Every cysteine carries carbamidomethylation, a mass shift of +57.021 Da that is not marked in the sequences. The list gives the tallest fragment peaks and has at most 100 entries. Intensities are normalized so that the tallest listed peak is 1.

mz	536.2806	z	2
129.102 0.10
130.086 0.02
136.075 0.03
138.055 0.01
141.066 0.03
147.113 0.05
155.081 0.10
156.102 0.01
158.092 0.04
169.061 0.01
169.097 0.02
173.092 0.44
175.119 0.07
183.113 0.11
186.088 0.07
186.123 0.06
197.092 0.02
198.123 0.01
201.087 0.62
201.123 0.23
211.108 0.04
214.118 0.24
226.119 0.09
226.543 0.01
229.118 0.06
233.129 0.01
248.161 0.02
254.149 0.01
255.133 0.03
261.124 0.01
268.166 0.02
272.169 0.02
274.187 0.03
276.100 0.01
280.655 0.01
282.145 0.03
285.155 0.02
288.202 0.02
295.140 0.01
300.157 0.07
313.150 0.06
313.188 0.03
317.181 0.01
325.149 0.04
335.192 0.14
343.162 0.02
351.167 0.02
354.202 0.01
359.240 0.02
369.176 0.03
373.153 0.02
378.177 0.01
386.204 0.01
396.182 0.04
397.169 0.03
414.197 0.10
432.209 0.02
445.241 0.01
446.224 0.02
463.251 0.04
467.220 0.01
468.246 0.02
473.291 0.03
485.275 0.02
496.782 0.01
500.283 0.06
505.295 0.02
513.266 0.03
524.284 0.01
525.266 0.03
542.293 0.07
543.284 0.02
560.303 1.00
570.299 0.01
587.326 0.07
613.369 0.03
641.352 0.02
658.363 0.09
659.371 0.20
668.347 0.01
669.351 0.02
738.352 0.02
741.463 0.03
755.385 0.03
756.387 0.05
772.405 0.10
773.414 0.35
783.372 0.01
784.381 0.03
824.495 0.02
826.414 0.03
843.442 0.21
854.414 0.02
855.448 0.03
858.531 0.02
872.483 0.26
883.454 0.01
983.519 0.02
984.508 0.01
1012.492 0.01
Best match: EVANANNALR 0.99
PTMs: none
Molecular formula: C43H74N16O16
Matched intensity: 20%
Backbone bonds with an ion: 7 of 9
Protein match: histidine kinase (Ferpe_1958, H9UER3)
Residues: 97-106
Taxon: Fervidobacterium pennivorans
Neutral mass: 1070.547 Da
Order not fixed by the main ion series: E1-V2
Fragment ions: 158.092 [y1-NH3], 175.119 [y1], 201.123 [a2], 211.108 [b2-H2O], 229.118 [b2], 282.145 [b3-H2O], 285.155 [int VAN], 288.202 [y2], 300.157 [b3], 359.240 [y3], 386.204 [a4], 397.169 [b4-NH3], 414.197 [b4], 463.251 [y9-NH3²⁺], 467.220 [b5-H2O], 570.299 [y5-NH3], 587.326 [y5], 658.363 [y6], 755.385 [y7-NH3], 772.405 [y7], 826.414 [y8-NH3], 843.442 [y8]
Another precursor seems to contribute: AEVNVPQSTK, 2+, precursor 536.79. Ions: 147.113 [y1], 201.087 [b2], 248.161 [y2], 335.192 [y3], 513.266 [b5], 560.303 [y5], 659.371 [y6], 773.414 [y7], 872.483 [y8]

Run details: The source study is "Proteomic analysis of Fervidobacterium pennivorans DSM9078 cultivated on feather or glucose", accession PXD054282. Sample: Fervidobacterium pennivorans DSM 9078. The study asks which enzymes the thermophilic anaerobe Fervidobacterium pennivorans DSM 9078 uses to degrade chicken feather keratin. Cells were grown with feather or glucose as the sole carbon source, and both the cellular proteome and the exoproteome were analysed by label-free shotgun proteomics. Conditions of this sample: strain: DSM 9078; genome: CP003260. For digestion, trypsin was used. Acquisition instrument: Orbitrap Exploris 480.